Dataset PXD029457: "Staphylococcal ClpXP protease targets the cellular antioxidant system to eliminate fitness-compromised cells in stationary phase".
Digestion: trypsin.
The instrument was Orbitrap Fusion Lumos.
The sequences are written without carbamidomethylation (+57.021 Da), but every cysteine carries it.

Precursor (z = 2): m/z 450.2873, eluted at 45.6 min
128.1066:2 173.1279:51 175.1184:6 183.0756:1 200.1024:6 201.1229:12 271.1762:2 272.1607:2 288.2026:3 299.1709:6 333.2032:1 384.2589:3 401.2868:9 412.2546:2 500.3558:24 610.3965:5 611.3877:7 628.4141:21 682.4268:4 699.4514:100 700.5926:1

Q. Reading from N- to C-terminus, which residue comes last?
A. R (arginine).

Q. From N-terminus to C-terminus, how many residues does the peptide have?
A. Residues: 8.

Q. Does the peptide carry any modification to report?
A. No, nothing to report.

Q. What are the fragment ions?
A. 173.1279 [a2]; 175.1184 [y1]; 200.1024 [int(AQ)]; 201.1229 [b2]; 271.1762 [y2-NH3]; 272.1607 [b3]; 288.2026 [y2]; 299.1709 [int(AQV)]; 384.2589 [y3-NH3]; 401.2868 [y3]; 412.2546 [int(IAQV)]; 500.3558 [y4]; 611.3877 [y5-NH3]; 628.4141 [y5]; 682.4268 [y6-NH3]; 699.4514 [y6]

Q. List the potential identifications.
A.
1. SIAQVILR: 0.99

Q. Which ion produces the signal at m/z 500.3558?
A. The signal at m/z 500.3558 is annotated y4: the last 4 residues (VILR), charge 1+.

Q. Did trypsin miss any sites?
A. Count: 0.